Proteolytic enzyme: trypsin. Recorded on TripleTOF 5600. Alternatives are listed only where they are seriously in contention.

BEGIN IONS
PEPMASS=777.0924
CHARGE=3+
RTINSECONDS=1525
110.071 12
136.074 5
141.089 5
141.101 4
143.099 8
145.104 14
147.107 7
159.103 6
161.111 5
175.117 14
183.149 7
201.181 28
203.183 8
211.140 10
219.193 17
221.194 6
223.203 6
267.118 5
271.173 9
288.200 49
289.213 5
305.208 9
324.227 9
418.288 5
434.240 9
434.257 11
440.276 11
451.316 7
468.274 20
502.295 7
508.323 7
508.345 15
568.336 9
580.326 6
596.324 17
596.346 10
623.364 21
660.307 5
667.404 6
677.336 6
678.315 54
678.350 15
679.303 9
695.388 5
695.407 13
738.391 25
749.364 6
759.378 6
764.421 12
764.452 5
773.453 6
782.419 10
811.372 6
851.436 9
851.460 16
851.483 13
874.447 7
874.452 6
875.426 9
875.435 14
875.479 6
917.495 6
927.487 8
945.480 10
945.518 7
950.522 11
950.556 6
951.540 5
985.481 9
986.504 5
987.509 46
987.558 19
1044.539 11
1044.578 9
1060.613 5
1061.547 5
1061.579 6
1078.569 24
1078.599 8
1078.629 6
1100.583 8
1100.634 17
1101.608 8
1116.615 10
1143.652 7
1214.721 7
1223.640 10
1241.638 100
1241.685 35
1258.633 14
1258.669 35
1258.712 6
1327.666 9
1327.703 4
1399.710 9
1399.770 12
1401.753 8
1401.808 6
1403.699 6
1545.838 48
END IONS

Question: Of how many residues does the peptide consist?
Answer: A total of 15 residues.

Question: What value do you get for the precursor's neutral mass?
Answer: Evaluating 3 × (m/z − 1.00728) gives 2328.255 Da.

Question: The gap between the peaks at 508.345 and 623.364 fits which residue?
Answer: Observed difference: 115.019. Matching residue: aspartate (D). Residue mass: 115.027.

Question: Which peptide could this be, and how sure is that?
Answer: [iTRAQ8plex]-EEDVPLIIIQHN[Deamidated]DGK[iTRAQ8plex]
Estimated probability: 0.90
Other contenders: [iTRAQ8plex]-EEDVPLIIIQHNDGK[iTRAQ8plex] at M+1 (0.05)
The extra dalton could be deamidation or an isotope peak.

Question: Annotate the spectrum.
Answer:
- imm. H, 110.071
- b_1, 434.257
- y_1, 451.316
- y_2, 508.345
- y_3, 623.364
- b_3-H2O, 660.307
- b_3, 678.315
- y_4, 738.391
- b_4-H2O, 759.378
- b_5, 874.447
- y_5, 875.435
- y_13-NH3²⁺, 875.479
- y_6-H2O, 985.481
- b_7, 1100.634
- y_7, 1116.615